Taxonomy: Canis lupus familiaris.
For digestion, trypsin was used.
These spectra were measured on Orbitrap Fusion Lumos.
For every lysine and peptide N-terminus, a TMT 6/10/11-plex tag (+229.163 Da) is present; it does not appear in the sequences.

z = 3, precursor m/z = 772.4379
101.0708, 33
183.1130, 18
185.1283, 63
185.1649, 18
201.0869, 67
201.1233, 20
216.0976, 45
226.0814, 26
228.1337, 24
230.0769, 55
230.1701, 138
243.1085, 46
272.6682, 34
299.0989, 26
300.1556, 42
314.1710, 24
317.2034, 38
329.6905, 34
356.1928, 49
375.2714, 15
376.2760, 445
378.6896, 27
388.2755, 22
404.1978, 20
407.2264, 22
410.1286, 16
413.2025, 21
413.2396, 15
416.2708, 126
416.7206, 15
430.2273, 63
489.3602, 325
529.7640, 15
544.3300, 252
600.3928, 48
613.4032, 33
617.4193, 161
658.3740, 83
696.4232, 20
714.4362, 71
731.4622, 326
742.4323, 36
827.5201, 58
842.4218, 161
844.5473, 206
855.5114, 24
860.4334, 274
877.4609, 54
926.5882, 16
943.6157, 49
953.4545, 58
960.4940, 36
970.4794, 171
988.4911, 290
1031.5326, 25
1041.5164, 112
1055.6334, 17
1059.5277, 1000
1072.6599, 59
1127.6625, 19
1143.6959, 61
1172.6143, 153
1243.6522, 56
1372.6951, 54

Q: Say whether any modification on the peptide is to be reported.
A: No, none.

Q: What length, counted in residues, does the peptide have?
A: 17 residues.

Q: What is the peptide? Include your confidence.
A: SVQNDSQAIAEVLNQLK
Confidence: 0.99

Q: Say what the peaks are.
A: y1 376.28 | y2 489.36 | y3 617.42 | y4 731.46 | y5 844.55 | y6 943.62 | y7 1072.66 | y8 1143.70 | b1 317.20 | b2 416.27 | b3 544.33 | b4 658.37 | b6 860.43 | b7 988.49 | b8 1059.53 | b9 1172.61 | b10 1243.65 | b11 1372.70 | y3-NH3 600.39 | y4-NH3 714.44 | y5-NH3 827.52 | y6-NH3 926.59 | y7-NH3 1055.63 | b6-H2O 842.42 | b7-H2O 970.48 | b8-H2O 1041.52 | a2 388.28 | a7 960.49 | a8 1031.53 | internal AI 185.13 | internal AE 201.09 | internal SQ 216.10 | internal VQ 228.13 | internal ND 230.08 | internal QN 243.11 | internal AEV 300.16 | internal IAE 314.17 | internal LNQ 356.19 | internal IAEV 413.24 | imm. Q 101.07 | intact tag 230.17

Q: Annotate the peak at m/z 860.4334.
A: Ion: b6. m/z: 860.4334. Corresponds to the first 6 residues (SVQNDS), charge 1+.

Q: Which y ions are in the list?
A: y1, y2, y3, y4, y5, y6, y7 and y8.

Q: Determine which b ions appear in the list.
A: b1, b2, b3, b4, b6, b7, b8, b9, b10 and b11.